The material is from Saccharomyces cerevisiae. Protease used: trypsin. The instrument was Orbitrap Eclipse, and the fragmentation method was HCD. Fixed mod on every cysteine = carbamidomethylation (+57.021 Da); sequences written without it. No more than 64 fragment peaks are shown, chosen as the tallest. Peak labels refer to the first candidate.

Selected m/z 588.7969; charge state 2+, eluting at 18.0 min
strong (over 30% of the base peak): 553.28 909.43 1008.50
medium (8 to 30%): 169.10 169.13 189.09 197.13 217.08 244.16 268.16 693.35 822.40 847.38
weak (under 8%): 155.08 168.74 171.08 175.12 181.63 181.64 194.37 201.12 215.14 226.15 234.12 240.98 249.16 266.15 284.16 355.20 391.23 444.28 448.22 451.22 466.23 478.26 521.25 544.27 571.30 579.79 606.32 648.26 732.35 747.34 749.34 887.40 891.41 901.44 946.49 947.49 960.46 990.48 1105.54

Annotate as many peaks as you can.
244.16 y2 +PK | 391.23 y3 +F | 478.26 y4 +S | 606.32 y5 +Q | 693.35 y6 +S | 822.40 y7 +E | 909.43 y8 +S | 1008.50 y9 +V | 553.28 y10++ +P | 169.10 b2 +AP | 268.16 b3 +V | 355.20 b4 +S | 226.15 y2-H2O | 891.41 y8-H2O | 990.48 y9-H2O | 544.27 y10-H2O++ | 466.23 b5-H2O | 579.79 precursor-H2O++ | 169.13 PV-CO internal | 189.09 SE-CO internal | 197.13 PV internal | 217.08 SE internal | 266.15 PVS-H2O internal | 284.16 PVS internal

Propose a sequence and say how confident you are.
1) APVSESQSFPK (0.99)

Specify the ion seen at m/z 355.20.
The m/z 355.20 peak is b4, meaning the first 4 residues (APVS), charge 1+.

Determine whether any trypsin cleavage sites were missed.
Missed cleavages: none.

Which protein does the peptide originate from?
Sphingoid long chain base kinase 4 (LCB4, Q12246), residues 126 to 136.

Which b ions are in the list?
b2, b3 and b4.